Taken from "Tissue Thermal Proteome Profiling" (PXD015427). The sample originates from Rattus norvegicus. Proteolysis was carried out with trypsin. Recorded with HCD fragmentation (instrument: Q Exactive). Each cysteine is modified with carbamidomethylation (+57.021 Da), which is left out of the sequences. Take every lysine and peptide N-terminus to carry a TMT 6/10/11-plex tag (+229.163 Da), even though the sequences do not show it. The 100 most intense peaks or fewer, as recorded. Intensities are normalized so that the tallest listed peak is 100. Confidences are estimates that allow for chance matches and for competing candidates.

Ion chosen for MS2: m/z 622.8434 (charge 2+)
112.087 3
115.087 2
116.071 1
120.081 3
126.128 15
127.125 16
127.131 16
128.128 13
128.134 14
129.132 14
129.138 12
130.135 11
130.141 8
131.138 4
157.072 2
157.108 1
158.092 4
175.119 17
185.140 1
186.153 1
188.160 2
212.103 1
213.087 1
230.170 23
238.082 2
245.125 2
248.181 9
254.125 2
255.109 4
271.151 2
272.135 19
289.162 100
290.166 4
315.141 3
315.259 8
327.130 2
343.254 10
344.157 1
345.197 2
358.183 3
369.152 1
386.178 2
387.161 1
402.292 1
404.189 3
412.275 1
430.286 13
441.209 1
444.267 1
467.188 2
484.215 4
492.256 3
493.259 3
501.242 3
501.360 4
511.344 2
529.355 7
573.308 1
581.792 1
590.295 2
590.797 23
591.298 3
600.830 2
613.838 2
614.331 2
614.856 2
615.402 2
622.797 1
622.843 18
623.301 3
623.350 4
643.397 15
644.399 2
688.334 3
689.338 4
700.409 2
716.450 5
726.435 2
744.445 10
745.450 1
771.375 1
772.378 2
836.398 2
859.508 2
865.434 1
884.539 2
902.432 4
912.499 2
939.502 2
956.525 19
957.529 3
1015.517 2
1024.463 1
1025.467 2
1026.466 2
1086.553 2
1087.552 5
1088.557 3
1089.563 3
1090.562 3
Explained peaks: 175.119: y1 +R | 289.162: y2 +N | 404.189: y3 +N[+0.9840] | 501.242: y4 +P | 902.432: y8 | 343.254: b1 +L | 430.286: b2 +S | 529.355: b3 +V | 643.397: b4 +N | 744.445: b5 +T | 956.525: b7 +PN[+0.9840] | 157.108: y1-H2O | 158.092: y1-NH3 | 271.151: y2-H2O | 272.135: y2-NH3 | 386.178: y3-H2O | 387.161: y3-NH3 | 484.215: y4-NH3 | 412.275: b2-H2O | 511.344: b3-H2O | 726.435: b5-H2O | 939.502: b7-NH3 | 315.259: a1 | 402.292: a2 | 501.360: a3 | 615.402: a4 | 716.450: a5 | 613.838: precursor-H2O++ | 614.331: precursor-NH3++ | 622.843: precursor++ | 213.087: int. PN[+0.9840] | 327.130: int. PN[+0.9840]N | 112.087: imm(R-NH3) | 230.170: intact tag | 126.128: tag reporter | 127.125: tag reporter | 127.131: tag reporter | 128.128: tag reporter | 128.134: tag reporter | 129.132: tag reporter | 129.138: tag reporter | 130.135: tag reporter | 130.141: tag reporter | 131.138: tag reporter | 290.166: y2 M+1 | 623.350: precursor++ M+1 | 644.399: b4 M+1 | 745.450: b5 M+1 | 957.529: b7 M+1
Sequence: LSVNTPN[+0.9840]NR
Estimated probability: 0.99
Lower-ranked matches: none in contention
Modifications: deamidation on N7 | Theoretical neutral mass: 1243.6724 Da | Precursor mass error: -0.1 ppm | Matched intensity: 77% | Bonds covered: 8 of 8 | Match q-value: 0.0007 | Protein match: Complement C3 (C3, P01026) | Neutral mass: 1243.672 Da